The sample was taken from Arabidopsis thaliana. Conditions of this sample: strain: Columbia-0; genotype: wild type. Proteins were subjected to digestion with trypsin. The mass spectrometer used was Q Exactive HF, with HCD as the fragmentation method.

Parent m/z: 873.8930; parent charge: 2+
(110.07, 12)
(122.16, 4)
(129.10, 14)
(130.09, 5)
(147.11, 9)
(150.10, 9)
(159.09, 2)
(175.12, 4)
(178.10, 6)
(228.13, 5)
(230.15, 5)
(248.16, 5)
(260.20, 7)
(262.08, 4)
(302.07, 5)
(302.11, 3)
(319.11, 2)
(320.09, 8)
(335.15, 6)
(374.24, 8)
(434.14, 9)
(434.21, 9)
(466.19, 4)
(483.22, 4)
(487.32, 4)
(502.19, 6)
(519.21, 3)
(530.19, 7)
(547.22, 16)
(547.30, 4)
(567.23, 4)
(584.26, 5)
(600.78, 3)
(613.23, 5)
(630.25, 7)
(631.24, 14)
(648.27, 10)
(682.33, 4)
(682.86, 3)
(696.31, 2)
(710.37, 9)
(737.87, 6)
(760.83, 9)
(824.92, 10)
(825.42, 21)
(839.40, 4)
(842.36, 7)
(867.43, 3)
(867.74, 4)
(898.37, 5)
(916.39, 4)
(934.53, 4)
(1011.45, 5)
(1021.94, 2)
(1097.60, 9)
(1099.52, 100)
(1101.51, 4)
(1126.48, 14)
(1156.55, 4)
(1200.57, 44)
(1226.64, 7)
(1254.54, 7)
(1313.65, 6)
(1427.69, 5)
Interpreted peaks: y1 at 175.12 | int NL at 228.13 | int M[+15.9949]N at 262.08 | int GM[+15.9949]N at 319.11 | b3 at 320.09 | y2 at 335.15 | b4 at 434.14 | y3 at 434.21 | b5-64 at 483.22 | b5-17 at 530.19 | b5 at 547.22 | y4 at 547.30 | b6-64 at 584.26 | y9^2 at 600.78 | b6-18 at 630.25 | b6-17 at 631.24 | b6 at 648.27 | y5 at 710.37 | y6 at 839.40 | y8 at 1099.52 | y9 at 1200.57 | y10 at 1313.65 | y11 at 1427.69
Candidates:
* DGM[+15.9949]NLTPYEYIVC[+57.0215]R | 0.99
Formula: C75H115N19O25S2
Precursor error: -2.2 ppm
Explained intensity: 53%
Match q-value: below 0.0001
Order taken from the database: D1-M3, P7-Y8